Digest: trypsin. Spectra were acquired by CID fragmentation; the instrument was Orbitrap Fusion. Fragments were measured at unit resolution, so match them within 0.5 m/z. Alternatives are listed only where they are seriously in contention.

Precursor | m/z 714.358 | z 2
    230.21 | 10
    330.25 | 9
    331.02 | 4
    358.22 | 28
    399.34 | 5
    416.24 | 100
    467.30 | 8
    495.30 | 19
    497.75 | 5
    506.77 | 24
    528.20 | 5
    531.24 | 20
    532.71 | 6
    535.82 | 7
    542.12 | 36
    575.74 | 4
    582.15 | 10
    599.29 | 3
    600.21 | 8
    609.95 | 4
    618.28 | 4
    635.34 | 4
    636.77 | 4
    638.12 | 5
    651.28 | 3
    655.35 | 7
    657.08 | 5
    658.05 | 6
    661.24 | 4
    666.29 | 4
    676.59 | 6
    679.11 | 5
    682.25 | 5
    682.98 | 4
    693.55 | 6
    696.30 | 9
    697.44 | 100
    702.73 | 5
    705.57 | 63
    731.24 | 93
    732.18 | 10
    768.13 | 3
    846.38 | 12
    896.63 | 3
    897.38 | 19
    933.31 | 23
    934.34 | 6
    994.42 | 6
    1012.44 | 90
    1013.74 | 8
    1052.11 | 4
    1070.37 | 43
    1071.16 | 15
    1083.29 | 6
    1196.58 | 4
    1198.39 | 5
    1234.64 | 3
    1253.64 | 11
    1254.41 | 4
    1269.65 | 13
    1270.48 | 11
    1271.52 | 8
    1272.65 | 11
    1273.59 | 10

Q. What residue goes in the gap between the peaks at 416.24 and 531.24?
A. Peak-to-peak difference 115.00; matches aspartate (D), residue mass 115.03.

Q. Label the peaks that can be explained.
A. y4 (416.24) | y5 (531.24) | y7 (731.24) | y8 (846.38) | y9 (933.31) | y10 (1070.37) | y10++ (535.82) | b1 (358.22) | b2 (495.30) | b3 (582.15) | b4 (697.44) | b6 (897.38) | b7 (1012.44) | b7++ (506.77) | b8++ (542.12) | b9 (1196.58) | b10 (1253.64) | b7-H2O (994.42) | a1 (330.25) | a2 (467.30) | precursor-H2O++ (705.57) | y7 13C (732.18) | y9 13C (934.34)

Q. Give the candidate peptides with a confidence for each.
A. (tmt)-QHSDAEDAIGR (confidence 99%)

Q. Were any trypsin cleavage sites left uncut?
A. Missed cleavages: none.